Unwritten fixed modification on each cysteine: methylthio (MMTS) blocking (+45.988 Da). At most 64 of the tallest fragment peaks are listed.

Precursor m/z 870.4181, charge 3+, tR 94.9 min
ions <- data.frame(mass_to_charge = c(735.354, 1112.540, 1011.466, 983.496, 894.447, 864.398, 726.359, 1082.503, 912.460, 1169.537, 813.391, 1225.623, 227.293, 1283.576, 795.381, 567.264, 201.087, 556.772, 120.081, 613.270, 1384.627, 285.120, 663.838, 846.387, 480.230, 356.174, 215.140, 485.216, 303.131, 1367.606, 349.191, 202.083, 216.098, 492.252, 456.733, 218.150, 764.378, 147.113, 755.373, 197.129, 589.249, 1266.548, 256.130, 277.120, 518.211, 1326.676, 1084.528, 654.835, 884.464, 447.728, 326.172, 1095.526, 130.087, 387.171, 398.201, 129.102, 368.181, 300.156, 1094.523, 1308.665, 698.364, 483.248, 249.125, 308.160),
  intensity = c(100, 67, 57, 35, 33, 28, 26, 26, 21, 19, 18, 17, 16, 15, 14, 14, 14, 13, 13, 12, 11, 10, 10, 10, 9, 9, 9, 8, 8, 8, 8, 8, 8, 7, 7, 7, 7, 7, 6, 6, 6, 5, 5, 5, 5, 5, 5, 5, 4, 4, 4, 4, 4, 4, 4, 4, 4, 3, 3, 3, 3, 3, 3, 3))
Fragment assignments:
* 120.08 = F immonium
* 129.10 = y1-H2O
* 130.09 = y1-NH3
* 147.11 = y1
* 197.13 = internal-IT-H2O
* 201.09 = internal-AE
* 202.08 = internal-NS
* 215.14 = internal-IT
* 216.10 = internal-TN
* 218.15 = y2
* 249.13 = internal-FE-CO
* 256.13 = internal-PAS
* 277.12 = internal-FE
* 285.12 = internal-TNS-H2O
* 300.16 = internal-VAE
* 303.13 = internal-TNS
* 349.19 = y3
* 356.17 = b3
* 368.18 = y7++
* 387.17 = internal-PASM
* 447.73 = b8-H2O++
* 456.73 = b8++
* 480.23 = y4
* 483.25 = b9-H2O++
* 485.22 = b4
* 492.25 = b9++
* 518.21 = internal-PASMM
* 556.77 = b10++
* 567.26 = y5
* 589.25 = internal-PASMMA
* 613.27 = b5
* 654.84 = b12-H2O++
* 663.84 = b12++
* 698.36 = a6
* 726.36 = b6
* 735.35 = y7
* 755.37 = b14-H2O++
* 764.38 = b14++
* 795.38 = b7-H2O
* 813.39 = b7
* 846.39 = y8-H2O
* 864.40 = y8
* 884.46 = a8
* 894.45 = b8-H2O
* 912.46 = b8
* 983.50 = b9
* 1011.47 = y9
* 1082.50 = y10
* 1094.52 = b10-H2O
* 1095.53 = b10-H2O iso1
* 1112.54 = b10
* 1169.54 = y11
* 1225.62 = b11
* 1266.55 = y12-NH3
* 1283.58 = y12
* 1308.67 = b12-H2O
* 1326.68 = b12
* 1367.61 = y13-NH3
* 1384.63 = y13
Peptide: AFHEQLSVAEITNSAFEPASMMAK
Assignment confidence: very high
Could also be: n/a
Formula: C114H177N29O37S2; Error: +0.9 ppm; Matched intensity: 96%; Cleavages seen: 20 of 23; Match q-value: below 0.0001; Precursor neutral mass: 2608.232 Da; Residues whose order the peaks leave open: A1-H3, P18-A19

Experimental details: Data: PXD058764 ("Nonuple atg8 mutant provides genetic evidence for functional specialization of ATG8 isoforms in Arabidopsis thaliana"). This one is from Arabidopsis thaliana. The sample: strain: Col-0; material: seedlings, 7-day-old; extract: streptavidin pull-down of biotinylated proteins, on-bead trypsin digest. Proteins were cut into peptides with trypsin. Data were collected with HCD fragmentation on Orbitrap Exploris 480.